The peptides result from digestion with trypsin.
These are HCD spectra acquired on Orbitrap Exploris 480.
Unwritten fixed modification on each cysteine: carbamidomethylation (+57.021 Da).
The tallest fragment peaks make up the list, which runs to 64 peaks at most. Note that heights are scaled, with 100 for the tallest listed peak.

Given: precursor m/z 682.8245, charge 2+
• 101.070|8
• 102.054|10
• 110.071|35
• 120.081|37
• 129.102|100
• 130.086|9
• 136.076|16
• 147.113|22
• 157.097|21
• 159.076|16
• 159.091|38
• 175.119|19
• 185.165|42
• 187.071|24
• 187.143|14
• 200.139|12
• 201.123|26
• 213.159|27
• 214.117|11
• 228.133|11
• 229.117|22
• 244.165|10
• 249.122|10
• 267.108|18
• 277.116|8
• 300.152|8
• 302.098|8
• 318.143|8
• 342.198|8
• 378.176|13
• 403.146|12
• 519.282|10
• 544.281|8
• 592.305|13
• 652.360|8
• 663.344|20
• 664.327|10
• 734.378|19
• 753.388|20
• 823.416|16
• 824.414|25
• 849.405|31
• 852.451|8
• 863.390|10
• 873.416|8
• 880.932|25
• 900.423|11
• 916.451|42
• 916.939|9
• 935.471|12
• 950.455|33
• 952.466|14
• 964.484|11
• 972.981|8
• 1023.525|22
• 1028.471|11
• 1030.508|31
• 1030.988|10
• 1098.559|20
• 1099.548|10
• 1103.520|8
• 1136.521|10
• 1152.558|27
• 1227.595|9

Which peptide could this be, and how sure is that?
LDWTDAATSQTR
Probability: 99%

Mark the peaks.
101.070 [immonium Q]; 159.091 [immonium W]; 175.119 [y1]; 201.123 [a2]; 229.117 [b2]; 592.305 [y5]; 663.344 [y6]; 734.378 [y7]; 849.405 [y8]; 950.455 [y9]; 1136.521 [y10]